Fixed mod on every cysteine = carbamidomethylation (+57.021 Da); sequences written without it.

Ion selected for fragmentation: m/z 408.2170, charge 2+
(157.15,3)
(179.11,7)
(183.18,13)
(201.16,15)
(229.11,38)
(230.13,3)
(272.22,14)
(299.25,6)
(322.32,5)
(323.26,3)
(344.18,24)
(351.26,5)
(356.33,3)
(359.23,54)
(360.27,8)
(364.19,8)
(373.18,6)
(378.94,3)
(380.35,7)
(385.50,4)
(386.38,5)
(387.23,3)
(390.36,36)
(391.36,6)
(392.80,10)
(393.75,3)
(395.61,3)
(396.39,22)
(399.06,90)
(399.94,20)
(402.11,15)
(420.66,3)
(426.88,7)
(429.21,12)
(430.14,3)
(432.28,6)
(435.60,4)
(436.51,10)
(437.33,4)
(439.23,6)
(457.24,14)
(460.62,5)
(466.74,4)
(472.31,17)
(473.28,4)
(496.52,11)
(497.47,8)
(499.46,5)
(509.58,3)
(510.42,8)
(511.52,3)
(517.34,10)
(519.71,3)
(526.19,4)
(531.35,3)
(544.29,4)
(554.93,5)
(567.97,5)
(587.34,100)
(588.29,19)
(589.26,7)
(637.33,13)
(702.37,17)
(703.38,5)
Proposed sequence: LDDLSPR
Estimated confidence: near certain, 98%
Modified residues: none
Chemical formula: C34H58N10O13
Calculated mass: 814.4185 Da
Explained intensity: 58%
Backbone bonds with an ion: 5 of 6
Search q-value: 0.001
Protein: Inter-alpha-trypsin inhibitor heavy chain H4 (ITIH4, Q14624)
Organism: Homo sapiens
Observed mass: 814.419 Da
Peptide ends: one end was not made by the enzyme
Fragment matches: 272.22 = y(2), 359.23 = y(3), 472.31 = y(4), 587.34 = y(5), 702.37 = y(6), 229.11 = b(2), 344.18 = b(3), 457.24 = b(4), 544.29 = b(5), 157.15 = y(1)-H2O, 439.23 = b(4)-H2O, 526.19 = b(5)-H2O, 201.16 = a(2), 429.21 = a(4), 399.06 = precursor-H2O²⁺, 360.27 = y(3) M+1, 473.28 = y(4) M+1, 588.29 = y(5) M+1, 703.38 = y(6) M+1

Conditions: The sample under study is from Homo sapiens. Sample details: method: Orbitrap Fusion Lumos, trypsin digest, CID. The enzyme used for digestion was trypsin. Fragment ions were generated by CID. Fragment tolerance: 0.5 m/z.